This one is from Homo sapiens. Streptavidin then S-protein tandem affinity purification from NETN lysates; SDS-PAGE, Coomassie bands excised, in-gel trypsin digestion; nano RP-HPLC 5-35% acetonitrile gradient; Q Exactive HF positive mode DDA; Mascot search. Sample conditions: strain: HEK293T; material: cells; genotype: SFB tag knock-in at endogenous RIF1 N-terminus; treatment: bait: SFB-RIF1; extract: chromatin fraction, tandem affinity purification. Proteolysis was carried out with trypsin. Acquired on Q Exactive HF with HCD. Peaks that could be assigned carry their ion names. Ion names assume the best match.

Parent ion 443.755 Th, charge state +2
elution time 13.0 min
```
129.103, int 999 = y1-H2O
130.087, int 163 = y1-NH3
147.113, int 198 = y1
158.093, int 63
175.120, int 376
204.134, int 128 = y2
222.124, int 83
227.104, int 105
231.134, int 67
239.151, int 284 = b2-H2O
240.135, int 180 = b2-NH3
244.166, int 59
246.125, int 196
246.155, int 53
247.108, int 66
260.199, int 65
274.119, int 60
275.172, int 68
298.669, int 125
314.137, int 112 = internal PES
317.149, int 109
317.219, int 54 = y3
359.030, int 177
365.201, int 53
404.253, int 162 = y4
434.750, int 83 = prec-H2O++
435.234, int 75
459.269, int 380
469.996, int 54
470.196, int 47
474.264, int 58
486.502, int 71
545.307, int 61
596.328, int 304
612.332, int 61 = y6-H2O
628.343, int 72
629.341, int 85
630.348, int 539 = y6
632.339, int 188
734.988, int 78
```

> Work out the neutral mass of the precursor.
The value is 885.495 Da, the product of (m/z − 1.00728) and 2.

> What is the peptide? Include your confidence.
QKPESLGK
Estimated probability: 99%

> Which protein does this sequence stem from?
HEAT repeat-containing protein 1 (HEATR1, Q9H583), residues 311 to 318.

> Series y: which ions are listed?
y1, y2, y3, y4 and y6.

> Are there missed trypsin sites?
Count: 0.

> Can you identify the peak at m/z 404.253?
m/z 404.253, ion y4, the last 4 residues (SLGK), charge 1+.